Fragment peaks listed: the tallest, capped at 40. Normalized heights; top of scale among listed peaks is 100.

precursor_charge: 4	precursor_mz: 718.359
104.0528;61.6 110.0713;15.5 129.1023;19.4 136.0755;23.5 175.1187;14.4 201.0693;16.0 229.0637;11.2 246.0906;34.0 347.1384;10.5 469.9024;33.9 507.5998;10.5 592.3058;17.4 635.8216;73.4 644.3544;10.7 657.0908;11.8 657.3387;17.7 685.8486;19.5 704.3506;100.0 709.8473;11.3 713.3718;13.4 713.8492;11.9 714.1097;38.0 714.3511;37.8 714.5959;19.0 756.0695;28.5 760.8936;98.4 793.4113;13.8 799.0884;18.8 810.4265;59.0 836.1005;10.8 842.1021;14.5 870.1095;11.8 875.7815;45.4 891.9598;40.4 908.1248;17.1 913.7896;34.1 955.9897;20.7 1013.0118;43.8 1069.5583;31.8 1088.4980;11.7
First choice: MNTEEKLNQYVLHSYGRYPMAAVR (secure, 99%)
Molecular formula: C126H196N36O37S2 | Calculated monoisotopic mass: 2869.4004 Da | Matched intensity: 81% | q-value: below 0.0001 | Protein match: Acetylornithine and succinylornithine aminotransferase (Amuc_0872, B2UQH0) | Protein positions: 1-24 | Protein's organism: Akkermansia muciniphila | Measured neutral mass: 2869.407 Da | Residues the ladder does not order: Y15-Y18, P19-V23
Peak assignments:
imm. M	104.0528
imm. H	110.0713
imm. Y	136.0755
y1	175.1187
b2-NH3	229.0637
b2	246.0906
b3	347.1384
y12+++	469.9024
y13+++	507.5998
y10++	592.3058
y11++	635.8216
y6	644.3544
y22++++	657.0908
y22++++ iso1	657.3387
y12++	704.3506
y18+++	713.3718
p-H2O++++	713.8492
y19+++	756.0695
y13++	760.8936
y20+++	799.0884
y14++	810.4265
y21+++	842.1021
y22+++	875.7815
y15++	891.9598
y23+++	913.7896
y16++	955.9897
y17++	1013.0118
y18++	1069.5583
b9	1088.4980

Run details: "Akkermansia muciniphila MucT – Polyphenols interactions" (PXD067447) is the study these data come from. Source species: Akkermansia muciniphila ATCC BAA-835. Experimental condition: strain: MucT (ATCC BAA-835); material: cells; medium: basal medium; treatment: vehicle control; time: 21 h. The proteins had been digested by trypsin. The instrument was Orbitrap Exploris 480, and the fragmentation method was HCD.